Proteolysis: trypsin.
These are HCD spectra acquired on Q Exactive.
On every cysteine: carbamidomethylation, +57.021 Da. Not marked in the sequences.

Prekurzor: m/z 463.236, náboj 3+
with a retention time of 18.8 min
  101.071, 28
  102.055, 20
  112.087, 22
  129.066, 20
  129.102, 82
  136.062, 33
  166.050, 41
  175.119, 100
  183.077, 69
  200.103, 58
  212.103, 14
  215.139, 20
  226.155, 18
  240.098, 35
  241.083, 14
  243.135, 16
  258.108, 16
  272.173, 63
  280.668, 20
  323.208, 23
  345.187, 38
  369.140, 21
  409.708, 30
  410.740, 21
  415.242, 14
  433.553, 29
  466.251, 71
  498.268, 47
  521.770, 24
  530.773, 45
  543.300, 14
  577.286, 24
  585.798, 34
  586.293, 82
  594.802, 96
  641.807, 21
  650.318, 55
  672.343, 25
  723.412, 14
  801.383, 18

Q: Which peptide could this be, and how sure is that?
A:
  AQQELEEQTRR, firm, 99%

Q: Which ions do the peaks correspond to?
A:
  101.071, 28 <imm(Q)>
  102.055, 20 <imm(E)>
  112.087, 22 <imm(R-NH3)>
  129.066, 20 <none>
  129.102, 82 <none>
  136.062, 33 <none>
  166.050, 41 <none>
  175.119, 100 <y(1)>
  183.077, 69 <b(2)-NH3>
  200.103, 58 <b(2)>
  212.103, 14 <none>
  215.139, 20 <internal EL-CO>
  226.155, 18 <none>
  240.098, 35 <internal QE-H2O>
  241.083, 14 <none>
  243.135, 16 <internal EL>
  258.108, 16 <internal QE>
  272.173, 63 <none>
  280.668, 20 <y(4)++>
  323.208, 23 <none>
  345.187, 38 <y(5)++>
  369.140, 21 <none>
  409.708, 30 <y(6)++>
  410.740, 21 <none>
  415.242, 14 <y(3)-NH3>
  433.553, 29 <none>
  466.251, 71 <y(7)++>
  498.268, 47 <none>
  521.770, 24 <y(8)-H2O++>
  530.773, 45 <y(8)++>
  543.300, 14 <y(4)-NH3>
  577.286, 24 <none>
  585.798, 34 <y(9)-H2O++>
  586.293, 82 <y(9)-NH3++>
  594.802, 96 <y(9)++>
  641.807, 21 <none>
  650.318, 55 <y(10)-NH3++>
  672.343, 25 <y(5)-NH3>
  723.412, 14 <none>
  801.383, 18 <y(6)-NH3>

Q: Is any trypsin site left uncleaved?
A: No cut occurred after R10, so the count is 1.

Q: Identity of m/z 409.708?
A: At m/z 409.708: y(6)++, corresponding to the last 6 residues (EEQTRR), charge 2+.